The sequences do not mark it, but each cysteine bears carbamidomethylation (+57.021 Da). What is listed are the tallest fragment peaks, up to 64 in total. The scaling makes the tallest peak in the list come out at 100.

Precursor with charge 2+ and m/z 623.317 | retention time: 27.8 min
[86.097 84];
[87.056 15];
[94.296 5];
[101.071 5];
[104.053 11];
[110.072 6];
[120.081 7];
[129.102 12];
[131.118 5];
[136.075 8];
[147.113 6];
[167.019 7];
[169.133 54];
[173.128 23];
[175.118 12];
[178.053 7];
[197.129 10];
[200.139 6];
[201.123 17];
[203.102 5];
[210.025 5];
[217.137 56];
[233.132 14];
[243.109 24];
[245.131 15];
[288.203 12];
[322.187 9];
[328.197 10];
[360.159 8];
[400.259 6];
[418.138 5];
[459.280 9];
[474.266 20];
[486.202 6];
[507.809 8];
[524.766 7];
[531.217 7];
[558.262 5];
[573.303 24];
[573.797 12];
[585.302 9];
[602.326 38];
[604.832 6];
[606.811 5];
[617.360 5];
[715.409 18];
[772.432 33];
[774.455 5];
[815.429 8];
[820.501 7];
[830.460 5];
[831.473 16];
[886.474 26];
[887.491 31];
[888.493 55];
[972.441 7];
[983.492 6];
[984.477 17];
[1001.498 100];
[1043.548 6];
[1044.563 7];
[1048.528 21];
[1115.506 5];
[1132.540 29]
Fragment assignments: 1001.498 -> y_9 | 86.097 -> imm(L/I) | 217.137 -> a_2 | 602.326 -> y_5 | 772.432 -> y_7 | 1132.540 -> y_10 | 886.474 -> y_8 | 474.266 -> y_4 | 715.409 -> y_6 | 984.477 -> y_9-NH3 | 87.056 -> imm(N) | 245.131 -> b_2 | 288.203 -> y_2 | 175.118 -> y_1 | 104.053 -> imm(M) | 585.302 -> y_5-NH3 | 360.159 -> b_3 | 531.217 -> b_5 | 983.492 -> y_9-H2O | 1115.506 -> y_10-NH3 | 418.138 -> int. MDNG | 558.262 -> y_10-NH3^2 | 101.071 -> imm(Q)
Interpretation: IMDNGIQGELR
Chance of being right: 99%
Runners-up: none found
Chemical formula: C51H88N16O18S | Calculated monoisotopic mass: 1244.6183 Da | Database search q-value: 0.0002

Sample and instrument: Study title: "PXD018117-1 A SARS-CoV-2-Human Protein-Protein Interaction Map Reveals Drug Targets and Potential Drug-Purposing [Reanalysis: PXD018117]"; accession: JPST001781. The protease used was trypsin. The spectra were recorded on Q Exactive Plus.